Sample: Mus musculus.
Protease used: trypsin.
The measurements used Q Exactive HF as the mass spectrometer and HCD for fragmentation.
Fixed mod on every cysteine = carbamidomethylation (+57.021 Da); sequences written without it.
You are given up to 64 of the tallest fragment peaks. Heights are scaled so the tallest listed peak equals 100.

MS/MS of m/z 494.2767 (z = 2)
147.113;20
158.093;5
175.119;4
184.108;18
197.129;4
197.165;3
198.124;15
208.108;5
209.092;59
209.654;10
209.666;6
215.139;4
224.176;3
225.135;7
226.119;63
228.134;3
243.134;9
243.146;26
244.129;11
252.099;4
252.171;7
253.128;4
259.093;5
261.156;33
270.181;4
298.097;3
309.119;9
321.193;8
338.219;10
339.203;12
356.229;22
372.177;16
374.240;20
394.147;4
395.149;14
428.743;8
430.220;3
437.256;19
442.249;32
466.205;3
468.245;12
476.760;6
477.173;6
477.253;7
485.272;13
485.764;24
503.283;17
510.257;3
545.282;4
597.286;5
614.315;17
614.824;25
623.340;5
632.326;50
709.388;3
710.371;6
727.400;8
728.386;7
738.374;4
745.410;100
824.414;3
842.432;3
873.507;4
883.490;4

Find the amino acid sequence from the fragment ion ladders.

Charge 2+ and m/z 494.2767 put the neutral mass of the precursor at 986.539 Da.

y series (read from the C-terminus; start 19.018, water plus a proton):
y1 147.113: +128.095 = K
y2 261.156: +114.043 = N
y3 374.240: +113.084 = L/I
y4 503.283: +129.043 = E
y5 632.326: +129.043 = E
y6 745.410: +113.084 = L/I
y7 873.507: +128.097 = K
Delta (MH+ - last y): 114.04 = N

Here is the b series, read from the N-terminus and starting from a proton (1.007):
b2 243.146: +242.139 = a mass that would fit E + L/I, or K + N
b3 356.229: +113.083 = L/I
b4 485.272: +129.043 = E
b5 614.315: +129.043 = E
b6 727.400: +113.085 = L/I
The gap from the last b ion to the whole peptide (MH+, less water) is 242.14, which corresponds to a mass that would fit E + L/I, or K + N

NKLEELNK is the matched peptide, and its calculated mass is 986.540 Da. The mass differences alone cannot distinguish L from I.

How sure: 99%
Ion assignments: 147.113 y1+ +K, 261.156 y2+ +N, 374.240 y3+ +L, 503.283 y4+ +E, 632.326 y5+ +E, 745.410 y6+ +L, 873.507 y7+ +K, 437.256 y7++, 243.146 b2+ +NK, 356.229 b3+ +L, 485.272 b4+ +E, 614.315 b5+ +E, 727.400 b6+ +L, 244.129 y2-NH3+, 728.386 y6-NH3+, 428.743 y7-NH3++, 225.135 b2-H2O+, 226.119 b2-NH3+, 338.219 b3-H2O+, 339.203 b3-NH3+, 468.245 b4-NH3+, 597.286 b5-NH3+, 709.388 b6-H2O+, 710.371 b6-NH3+, 824.414 b7-NH3+, 485.764 precursor-NH3++, 215.139 LE-CO internal, 228.134 LN internal, 243.134 LE internal, 259.093 EE internal, 372.177 LEE internal